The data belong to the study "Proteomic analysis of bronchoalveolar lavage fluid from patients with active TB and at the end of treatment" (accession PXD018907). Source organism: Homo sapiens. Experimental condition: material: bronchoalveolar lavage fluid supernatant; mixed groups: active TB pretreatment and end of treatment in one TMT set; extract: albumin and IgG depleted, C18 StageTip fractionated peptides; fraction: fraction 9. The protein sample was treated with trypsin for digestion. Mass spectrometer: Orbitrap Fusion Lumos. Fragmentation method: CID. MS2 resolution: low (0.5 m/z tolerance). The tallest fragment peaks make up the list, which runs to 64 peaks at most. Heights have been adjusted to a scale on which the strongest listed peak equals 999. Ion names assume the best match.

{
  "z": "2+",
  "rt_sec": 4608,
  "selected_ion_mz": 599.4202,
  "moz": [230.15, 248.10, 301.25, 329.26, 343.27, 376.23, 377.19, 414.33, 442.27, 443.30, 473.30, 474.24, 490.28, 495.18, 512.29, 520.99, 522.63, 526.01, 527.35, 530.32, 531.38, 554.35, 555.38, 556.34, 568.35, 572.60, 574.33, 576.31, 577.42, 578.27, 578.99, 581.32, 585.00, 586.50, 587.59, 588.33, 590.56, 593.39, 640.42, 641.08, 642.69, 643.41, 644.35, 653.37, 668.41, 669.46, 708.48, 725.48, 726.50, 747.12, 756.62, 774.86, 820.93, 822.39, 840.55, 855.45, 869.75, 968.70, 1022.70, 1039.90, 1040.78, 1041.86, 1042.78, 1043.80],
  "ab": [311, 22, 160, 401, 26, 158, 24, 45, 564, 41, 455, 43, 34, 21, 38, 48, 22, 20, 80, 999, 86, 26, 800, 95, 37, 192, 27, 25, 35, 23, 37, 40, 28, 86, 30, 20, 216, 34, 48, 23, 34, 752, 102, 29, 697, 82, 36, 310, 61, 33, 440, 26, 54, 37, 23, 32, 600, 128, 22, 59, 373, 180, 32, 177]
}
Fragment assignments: a1 301.25, b1 329.26, y1 376.23, y1 iso1 377.19, a2 414.33, b2 442.27, b2 iso1 443.30, y2 473.30, y2 iso1 474.24, y3-18 512.29, a3 527.35, y3 530.32, y3 iso1 531.38, b3 555.38, b3 iso1 556.34, precursor-18^2+ 590.56, y4 643.41, y4 iso1 644.35, b4 668.41, b4 iso1 669.46, b5 725.48, b5 iso1 726.50, y5 756.62, y6 869.75
Rank 1: (+229.16)-VLILGPK(+229.16) - 0.99
PTMs: a TMT 6/10/11-plex tag on the N-terminus and a TMT 6/10/11-plex tag on K7
Molecular formula: C52[13C]8H106N10[15N]2O12
Calculated monoisotopic mass: 1196.8262 Da
Share of listed intensity explained: 74%
Backbone bonds with an ion: 6 of 6
Source protein: BPI fold-containing family B member 1 (BPIFB1, Q8TDL5)
Protein positions: 28-34
Taxon: Homo sapiens
Order taken from the database: none